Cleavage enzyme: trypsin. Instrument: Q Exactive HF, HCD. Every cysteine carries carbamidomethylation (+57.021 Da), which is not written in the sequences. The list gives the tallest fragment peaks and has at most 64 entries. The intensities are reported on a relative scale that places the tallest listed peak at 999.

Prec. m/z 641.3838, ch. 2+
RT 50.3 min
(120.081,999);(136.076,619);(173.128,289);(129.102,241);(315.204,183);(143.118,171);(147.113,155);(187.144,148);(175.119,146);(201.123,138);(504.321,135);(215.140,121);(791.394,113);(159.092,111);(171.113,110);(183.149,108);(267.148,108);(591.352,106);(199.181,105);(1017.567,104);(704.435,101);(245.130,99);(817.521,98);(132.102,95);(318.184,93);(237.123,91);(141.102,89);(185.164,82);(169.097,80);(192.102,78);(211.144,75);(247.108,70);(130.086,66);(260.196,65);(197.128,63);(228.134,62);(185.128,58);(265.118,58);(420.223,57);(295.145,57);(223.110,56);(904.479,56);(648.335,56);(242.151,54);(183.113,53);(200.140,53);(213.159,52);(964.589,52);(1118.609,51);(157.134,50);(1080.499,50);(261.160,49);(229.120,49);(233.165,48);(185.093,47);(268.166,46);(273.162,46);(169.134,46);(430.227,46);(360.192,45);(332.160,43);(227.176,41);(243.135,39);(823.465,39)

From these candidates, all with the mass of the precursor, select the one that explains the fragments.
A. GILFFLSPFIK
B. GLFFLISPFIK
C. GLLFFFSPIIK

B, sequence GLFFLISPFIK.

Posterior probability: 99%
Ions assigned: [(147.113, "y1"), (260.196, "y2"), (504.321, "y4"), (591.352, "y5"), (704.435, "y6"), (817.521, "y7"), (964.589, "y8"), (171.113, "b2"), (318.184, "b3"), (129.102, "y1-H2O"), (130.086, "y1-NH3"), (143.118, "a2"), (332.160, "internal SPF"), (120.081, "Imm-F")]